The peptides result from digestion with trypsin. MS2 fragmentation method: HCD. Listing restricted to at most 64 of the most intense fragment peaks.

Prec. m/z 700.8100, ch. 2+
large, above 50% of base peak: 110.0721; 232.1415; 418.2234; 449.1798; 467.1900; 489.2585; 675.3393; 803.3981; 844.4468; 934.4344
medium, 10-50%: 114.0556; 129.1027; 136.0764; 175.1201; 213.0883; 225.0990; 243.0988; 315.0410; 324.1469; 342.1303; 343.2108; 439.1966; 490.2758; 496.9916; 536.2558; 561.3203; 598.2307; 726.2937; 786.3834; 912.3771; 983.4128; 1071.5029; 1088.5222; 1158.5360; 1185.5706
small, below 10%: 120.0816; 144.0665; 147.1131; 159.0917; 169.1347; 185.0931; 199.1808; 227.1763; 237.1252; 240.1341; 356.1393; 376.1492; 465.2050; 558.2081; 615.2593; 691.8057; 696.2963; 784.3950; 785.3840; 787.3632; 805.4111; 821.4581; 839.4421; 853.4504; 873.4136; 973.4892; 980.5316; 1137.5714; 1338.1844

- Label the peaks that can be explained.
  m/z 110.07: Imm-H
m/z 114.06: b1
m/z 159.09: Imm-W
m/z 175.12: y1
m/z 225.10: int SH
m/z 232.14: y2
m/z 243.10: b2
m/z 356.14: int SHM
m/z 418.22: y3
m/z 439.20: a4
m/z 449.18: b4-H2O
m/z 467.19: b4
m/z 489.26: y4
m/z 536.26: y8^2
m/z 598.23: b5
m/z 675.34: y5
m/z 691.81: prec-H2O^2
m/z 726.29: b6
m/z 786.38: y6-NH3
m/z 803.40: y6
m/z 912.38: b7
m/z 934.43: y7
m/z 983.41: b8
m/z 1071.50: y8
m/z 1158.54: y9

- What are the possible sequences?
  [+42.0106]-AESHMQWAWGR (very likely, 90%)

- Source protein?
  Phosphatidate phosphatase LPIN3 (LPIN3, Q9BQK8), residues 240 to 250.

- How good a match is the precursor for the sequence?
  The calculated value is m/z 700.8119, and the resulting error is -2.6 ppm.

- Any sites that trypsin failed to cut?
  Missed sites: 0.